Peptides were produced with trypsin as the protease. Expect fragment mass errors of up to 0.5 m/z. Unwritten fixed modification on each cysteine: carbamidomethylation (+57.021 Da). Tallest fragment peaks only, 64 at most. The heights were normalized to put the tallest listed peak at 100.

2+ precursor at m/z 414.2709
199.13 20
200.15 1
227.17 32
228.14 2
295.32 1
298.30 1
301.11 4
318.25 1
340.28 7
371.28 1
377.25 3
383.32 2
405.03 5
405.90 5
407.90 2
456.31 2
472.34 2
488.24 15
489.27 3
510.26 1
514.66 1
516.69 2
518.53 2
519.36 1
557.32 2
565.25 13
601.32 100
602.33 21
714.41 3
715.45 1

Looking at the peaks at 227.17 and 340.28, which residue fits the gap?
The spacing of 113.11 matches leucine or isoleucine (L/I), whose residue mass is 113.08.

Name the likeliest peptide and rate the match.
ILIAVNGK - 90%

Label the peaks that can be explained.
199.13 [a(2)], 227.17 [b(2)], 340.28 [b(3)], 383.32 [a(4)], 488.24 [y(5)], 489.27 [y(5) M+1], 601.32 [y(6)], 602.33 [y(6) M+1], 714.41 [y(7)], 715.45 [y(7) M+1]

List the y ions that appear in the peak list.
y5, y6 and y7.

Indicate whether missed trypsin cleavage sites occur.
Zero.

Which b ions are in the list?
b2 and b3.

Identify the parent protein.
Cytochrome b5 heme-binding domain-containing protein (A0A8W8L5J0), residues 80 to 87; the same sequence is also encoded elsewhere (other genes: 1).